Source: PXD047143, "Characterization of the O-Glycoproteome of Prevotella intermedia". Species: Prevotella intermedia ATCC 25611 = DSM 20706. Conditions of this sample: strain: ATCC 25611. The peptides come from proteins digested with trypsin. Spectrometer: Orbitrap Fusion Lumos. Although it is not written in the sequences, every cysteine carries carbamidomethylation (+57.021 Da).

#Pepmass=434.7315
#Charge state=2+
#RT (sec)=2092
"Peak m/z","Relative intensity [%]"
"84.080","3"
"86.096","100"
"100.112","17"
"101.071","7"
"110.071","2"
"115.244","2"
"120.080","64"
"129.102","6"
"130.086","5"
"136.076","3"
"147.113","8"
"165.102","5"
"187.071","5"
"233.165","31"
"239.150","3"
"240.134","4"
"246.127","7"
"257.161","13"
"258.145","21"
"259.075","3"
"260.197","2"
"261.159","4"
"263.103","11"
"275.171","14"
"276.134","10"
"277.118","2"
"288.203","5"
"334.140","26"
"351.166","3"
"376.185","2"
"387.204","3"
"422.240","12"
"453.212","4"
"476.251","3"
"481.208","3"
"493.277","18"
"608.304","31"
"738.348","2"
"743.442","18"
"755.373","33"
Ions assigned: 147.113 -> y1 +K, 275.171 -> y2 +Q, 422.240 -> y3 +F, 493.277 -> y4 +A, 608.304 -> y5 +D, 755.373 -> y6 +F, 261.159 -> b2 +IF, 376.185 -> b3 +D, 129.102 -> y1-H2O, 130.086 -> y1-NH3, 257.161 -> y2-H2O, 258.145 -> y2-NH3, 476.251 -> y4-NH3, 738.348 -> y6-NH3, 233.165 -> a2, 187.071 -> int. DA, 263.103 -> int. FD, 276.134 -> int. FQ, 334.140 -> int. FDA, 481.208 -> int. FDAF, 84.080 -> imm. K-NH3, 86.096 -> imm. L/I, 101.071 -> imm. Q, 120.080 -> imm. F
Best candidate: IFDAFQK [99%]
Modifications: none
Molecular formula: C42H61N9O11
Intensity explained: 84%
Neutral mass: 867.448 Da
Residues the ladder does not order: none